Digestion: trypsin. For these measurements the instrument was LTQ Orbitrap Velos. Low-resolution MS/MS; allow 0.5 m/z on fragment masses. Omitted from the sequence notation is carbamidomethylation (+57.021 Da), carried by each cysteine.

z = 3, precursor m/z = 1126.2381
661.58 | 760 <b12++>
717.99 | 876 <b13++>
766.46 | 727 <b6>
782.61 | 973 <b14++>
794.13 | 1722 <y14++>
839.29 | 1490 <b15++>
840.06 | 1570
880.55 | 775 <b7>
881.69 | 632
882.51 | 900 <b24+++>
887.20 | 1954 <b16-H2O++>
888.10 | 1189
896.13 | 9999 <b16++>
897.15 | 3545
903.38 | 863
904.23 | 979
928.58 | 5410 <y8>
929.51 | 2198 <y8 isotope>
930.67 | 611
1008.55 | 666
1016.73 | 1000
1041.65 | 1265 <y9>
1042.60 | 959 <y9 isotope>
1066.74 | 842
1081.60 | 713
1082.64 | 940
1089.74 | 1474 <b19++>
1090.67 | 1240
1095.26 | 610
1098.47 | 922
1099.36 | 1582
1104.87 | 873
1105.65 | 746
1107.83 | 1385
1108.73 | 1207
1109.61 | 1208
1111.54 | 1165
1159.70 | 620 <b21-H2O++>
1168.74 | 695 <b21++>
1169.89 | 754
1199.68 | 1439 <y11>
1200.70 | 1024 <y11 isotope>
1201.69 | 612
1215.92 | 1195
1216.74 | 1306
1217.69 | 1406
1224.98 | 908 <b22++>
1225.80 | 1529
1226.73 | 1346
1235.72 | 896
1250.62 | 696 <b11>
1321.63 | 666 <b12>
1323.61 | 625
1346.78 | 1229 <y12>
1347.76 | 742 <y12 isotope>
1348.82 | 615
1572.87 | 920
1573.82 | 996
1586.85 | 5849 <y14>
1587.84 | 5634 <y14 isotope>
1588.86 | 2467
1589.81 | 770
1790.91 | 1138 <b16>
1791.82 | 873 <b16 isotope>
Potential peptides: {"HHQTYVNNANAALENLPE[+14.0157]FASLPVEELITK": 0.40}
Measured neutral mass: 3375.692 Da